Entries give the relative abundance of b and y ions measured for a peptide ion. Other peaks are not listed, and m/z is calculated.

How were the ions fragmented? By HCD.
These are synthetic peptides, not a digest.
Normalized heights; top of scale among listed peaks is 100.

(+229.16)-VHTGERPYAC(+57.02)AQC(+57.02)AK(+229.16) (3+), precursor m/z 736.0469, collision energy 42
- 329.239 : 100.0 "b1"
- 376.276 : 57.0 "y1"
- 447.313 : 44.0 "y2"
- 455.259 : 22.0 "b6^2"
- 466.298 : 60.0 "b2"
- 567.345 : 16.0 "b3"
- 607.344 : 57.0 "y3"
- 620.835 : 17.0 "b9^2"
- 700.851 : 19.0 "b10^2"
- 735.402 : 43.0 "y4"
- 753.409 : 29.0 "b5"
- 806.439 : 23.0 "y5"
- 820.398 : 17.0 "y12^2"
- 870.922 : 44.0 "y13^2"
- 939.451 : 36.0 "y14^2"
- 966.470 : 16.0 "y6"
- 1297.623 : 27.0 "y9"

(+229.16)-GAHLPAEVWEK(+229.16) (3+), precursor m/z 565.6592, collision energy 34
- 248.147 : 21.0 "b3^2"
- 287.192 : 2.0 "b1"
- 304.690 : 26.0 "b4^2"
- 346.202 : 5.0 "y3^2"
- 353.216 : 14.0 "b5^2"
- 358.229 : 14.0 "b2"
- 376.276 : 44.0 "y1"
- 388.734 : 32.0 "b6^2"
- 453.256 : 87.0 "b7^2"
- 495.288 : 96.0 "b3"
- 502.790 : 21.0 "b8^2"
- 505.318 : 69.0 "y2"
- 544.303 : 14.0 "y7^2"
- 595.830 : 2.0 "b9^2"
- 600.845 : 1.0 "y8^2"
- 608.372 : 95.0 "b4"
- 660.351 : 2.0 "b10^2"
- 691.398 : 100.0 "y3"
- 776.462 : 3.0 "b6"
- 790.466 : 28.0 "y4"
- 905.504 : 10.0 "b7"
- 919.509 : 13.0 "y5"
- 990.546 : 10.0 "y6"
- 1004.573 : 4.0 "b8"
- 1087.599 : 10.0 "y7"

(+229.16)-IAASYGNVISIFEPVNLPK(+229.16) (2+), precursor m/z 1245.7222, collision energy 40
- 343.254 : 36.0 "b1"
- 376.276 : 42.0 "y1"
- 414.291 : 29.0 "b2"
- 473.328 : 100.0 "y2"
- 485.328 : 25.0 "b3"
- 572.361 : 26.0 "b4"
- 586.413 : 16.0 "y3"
- 700.456 : 12.0 "y4"
- 735.424 : 9.0 "b5"
- 792.445 : 14.0 "b6"
- 896.577 : 28.0 "y6"
- 906.488 : 49.0 "b7"
- 1005.557 : 39.0 "b8"
- 1118.641 : 19.0 "b9"
- 1205.673 : 13.0 "b10"

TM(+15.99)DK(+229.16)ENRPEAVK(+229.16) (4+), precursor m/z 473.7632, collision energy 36
- 249.090 : 4.0 "b2"
- 361.191 : 1.0 "b4^2"
- 364.117 : 2.0 "b3"
- 376.276 : 34.0 "y1"
- 386.742 : 3.0 "y5^2"
- 464.793 : 4.0 "y6^2"
- 475.344 : 12.0 "y2"
- 510.312 : 28.0 "y9^3"
- 521.814 : 22.0 "y7^2"
- 546.381 : 9.0 "y3"
- 548.654 : 100.0 "y10^3"
- 586.335 : 25.0 "y8^2"
- 597.666 : 14.0 "y11^3"
- 673.832 : 4.0 "b9^2"
- 675.424 : 2.0 "y4"
- 709.351 : 2.0 "b10^2"
- 772.477 : 13.0 "y5"

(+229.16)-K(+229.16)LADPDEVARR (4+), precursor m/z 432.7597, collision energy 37
- 175.119 : 26.0 "y1"
- 201.632 : 1.0 "y3^2"
- 251.166 : 15.0 "y4^2"
- 294.218 : 7.0 "b1^2"
- 315.688 : 40.0 "y5^2"
- 331.220 : 2.0 "y2"
- 350.760 : 9.0 "b2^2"
- 373.201 : 3.0 "y6^2"
- 386.278 : 10.0 "b3^2"
- 402.257 : 6.0 "y3"
- 421.728 : 75.0 "y7^2"
- 443.792 : 100.0 "b4^2"
- 492.318 : 3.0 "b5^2"
- 501.326 : 4.0 "y4"
- 514.760 : 2.0 "y9^2"
- 549.832 : 35.0 "b6^2"
- 571.302 : 2.0 "y10^2"
- 587.428 : 2.0 "b1"
- 614.353 : 9.0 "b7^2"
- 630.368 : 4.0 "y5"
- 663.887 : 1.0 "b8^2"
- 699.406 : 1.0 "b9^2"
- 745.395 : 3.0 "y6"
- 842.448 : 3.0 "y7"
- 886.576 : 2.0 "b4"